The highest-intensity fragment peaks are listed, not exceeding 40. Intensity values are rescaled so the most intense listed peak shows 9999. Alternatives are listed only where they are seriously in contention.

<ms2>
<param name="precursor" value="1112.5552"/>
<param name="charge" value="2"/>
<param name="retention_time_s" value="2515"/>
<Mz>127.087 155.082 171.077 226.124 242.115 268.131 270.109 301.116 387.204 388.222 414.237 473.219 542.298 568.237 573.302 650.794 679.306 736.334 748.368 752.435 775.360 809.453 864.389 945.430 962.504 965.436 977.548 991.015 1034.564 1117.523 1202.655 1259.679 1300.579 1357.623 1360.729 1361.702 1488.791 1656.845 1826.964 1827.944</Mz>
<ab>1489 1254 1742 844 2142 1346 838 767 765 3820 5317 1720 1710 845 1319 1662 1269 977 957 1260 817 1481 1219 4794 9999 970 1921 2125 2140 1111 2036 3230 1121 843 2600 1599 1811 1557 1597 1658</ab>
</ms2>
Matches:
  GDAGPP[Oxidation]GPAGATGPAGPAGPIGAP[Oxidation]GPK (confidence 65%)
Precursor neutral mass: 2223.096 Da
Peak annotations:
127.087 → internal-GP-CO
155.082 → internal-GP
171.077 → internal-P[Oxidation]G
242.115 → internal-GAP[Oxidation]
268.131 → internal-GPP[Oxidation]
301.116 → b4
414.237 → y4
542.298 → y6
568.237 → b7
736.334 → b9
752.435 → y8
809.453 → y9
864.389 → b11
962.504 → y23++
965.436 → b12
977.548 → y11
991.015 → y24++
1034.564 → y12
1202.655 → y14
1259.679 → y15
1360.729 → y16
1488.791 → y18
1826.964 → y22

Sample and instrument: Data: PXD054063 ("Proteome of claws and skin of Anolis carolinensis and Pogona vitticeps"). Species listed for the study: Anolis carolinensis and Pogona vitticeps. Sample conditions: material: back skin. Enzyme: trypsin. The fragmentation method was HCD, and the measurements were made on Orbitrap Exploris 480.